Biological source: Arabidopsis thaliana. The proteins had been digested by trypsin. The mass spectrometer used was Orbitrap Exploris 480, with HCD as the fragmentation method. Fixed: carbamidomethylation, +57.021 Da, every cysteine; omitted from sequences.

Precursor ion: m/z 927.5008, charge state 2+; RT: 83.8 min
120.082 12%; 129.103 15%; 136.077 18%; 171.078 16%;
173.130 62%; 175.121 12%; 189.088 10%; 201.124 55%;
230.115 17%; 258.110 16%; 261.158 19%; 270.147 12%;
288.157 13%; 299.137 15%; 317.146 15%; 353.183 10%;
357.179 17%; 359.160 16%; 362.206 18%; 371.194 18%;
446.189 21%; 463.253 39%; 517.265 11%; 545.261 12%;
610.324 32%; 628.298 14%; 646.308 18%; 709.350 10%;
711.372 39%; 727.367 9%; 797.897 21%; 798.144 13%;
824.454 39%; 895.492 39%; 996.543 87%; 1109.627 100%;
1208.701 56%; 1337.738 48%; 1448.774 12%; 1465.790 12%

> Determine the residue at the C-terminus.
That is lysine (K).

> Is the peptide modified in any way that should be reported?
Negative.

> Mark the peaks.
1109.627 → y10
996.543 → y9
173.130 → a2
1208.701 → y11
201.124 → b2
1337.738 → y12
711.372 → y6
895.492 → y8
824.454 → y7
463.253 → y4
610.324 → y5
446.189 → int STQE
261.158 → y2
371.194 → b4-18
362.206 → y3
646.308 → b6
357.179 → int QEV
230.115 → int TQ
258.110 → int QE
359.160 → int TQE
171.078 → int ST-18
299.137 → int STQ-18
129.103 → y1-18
317.146 → int STQ
628.298 → b6-18
288.157 → b3
1448.774 → y13-17
120.082 → imm F
270.147 → b3-18
1465.790 → y13
517.265 → b5
189.088 → int ST
727.367 → b7-18

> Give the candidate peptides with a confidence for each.
SLSTQEVITALTFTTNK (99%)

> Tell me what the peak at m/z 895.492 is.
The m/z 895.492 peak is y8, meaning the last 8 residues (ALTFTTNK), charge 1+.

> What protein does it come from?
Jacalin-related lectin 34 (JAL34, O04310), residues 67 to 83; the same sequence is also encoded elsewhere (other genes: 4).

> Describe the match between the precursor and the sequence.
With a calculated m/z of 927.4964, the error comes to +4.8 ppm.

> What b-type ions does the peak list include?
b2, b3, b5 and b6.